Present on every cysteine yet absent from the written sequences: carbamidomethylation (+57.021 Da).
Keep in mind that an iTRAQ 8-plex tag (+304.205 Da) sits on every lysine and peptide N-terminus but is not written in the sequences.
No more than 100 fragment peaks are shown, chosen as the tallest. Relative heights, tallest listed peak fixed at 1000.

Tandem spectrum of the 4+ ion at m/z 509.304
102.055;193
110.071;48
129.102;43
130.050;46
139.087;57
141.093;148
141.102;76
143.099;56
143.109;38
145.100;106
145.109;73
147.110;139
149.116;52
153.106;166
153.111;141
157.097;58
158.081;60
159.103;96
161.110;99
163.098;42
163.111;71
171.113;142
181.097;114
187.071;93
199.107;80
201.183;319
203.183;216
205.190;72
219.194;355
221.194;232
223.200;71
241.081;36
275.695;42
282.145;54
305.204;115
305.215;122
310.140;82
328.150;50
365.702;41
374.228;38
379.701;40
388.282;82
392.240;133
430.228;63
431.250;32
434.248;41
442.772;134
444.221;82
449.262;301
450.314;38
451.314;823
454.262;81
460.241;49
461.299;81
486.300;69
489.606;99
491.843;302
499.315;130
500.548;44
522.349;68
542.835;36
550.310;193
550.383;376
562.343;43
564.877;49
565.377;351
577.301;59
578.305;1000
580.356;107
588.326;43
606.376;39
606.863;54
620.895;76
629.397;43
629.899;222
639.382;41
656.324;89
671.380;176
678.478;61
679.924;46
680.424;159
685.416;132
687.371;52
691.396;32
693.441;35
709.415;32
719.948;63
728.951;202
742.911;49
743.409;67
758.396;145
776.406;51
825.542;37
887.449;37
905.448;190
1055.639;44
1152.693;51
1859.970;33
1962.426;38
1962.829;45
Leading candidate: SGEPTEFKVK
Match confidence: near certain, 99%
Modified residues: only the fixed ones
Elemental formula: C71[13C]21H152N21[15N]3O26
Calculated monoisotopic mass: 2033.1925 Da
Backbone bonds with an ion: 9 of 9
Observed mass: 2033.187 Da
Assignments: [(451.314, "y1"), (550.383, "y2"), (275.695, "y2^2+"), (491.843, "y3^2+"), (565.377, "y4^2+"), (629.899, "y5^2+"), (680.424, "y6^2+"), (728.951, "y7^2+"), (486.300, "y7^3+"), (392.240, "b1"), (449.262, "b2"), (578.305, "b3"), (776.406, "b5"), (905.448, "b6"), (742.911, "b8^2+"), (620.895, "y5-18^2+"), (719.948, "y7-18^2+"), (431.250, "b2-18"), (758.396, "b5-18"), (887.449, "b6-18"), (550.310, "a3"), (171.113, "internal PT-28"), (181.097, "internal PT-18"), (187.071, "internal GE"), (199.107, "internal PT"), (310.140, "internal EPT-18"), (328.150, "internal EPT"), (691.396, "internal EFK-18"), (709.415, "internal EFK"), (102.055, "E immonium"), (305.215, "tag ion"), (743.409, "b8^2+ iso1")]

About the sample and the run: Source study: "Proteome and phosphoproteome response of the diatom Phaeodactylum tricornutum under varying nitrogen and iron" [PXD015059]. The sample comes from Phaeodactylum tricornutum. Conditions of this sample: material: cells; fraction: fraction 2. Note that the instrument was LTQ Orbitrap Velos.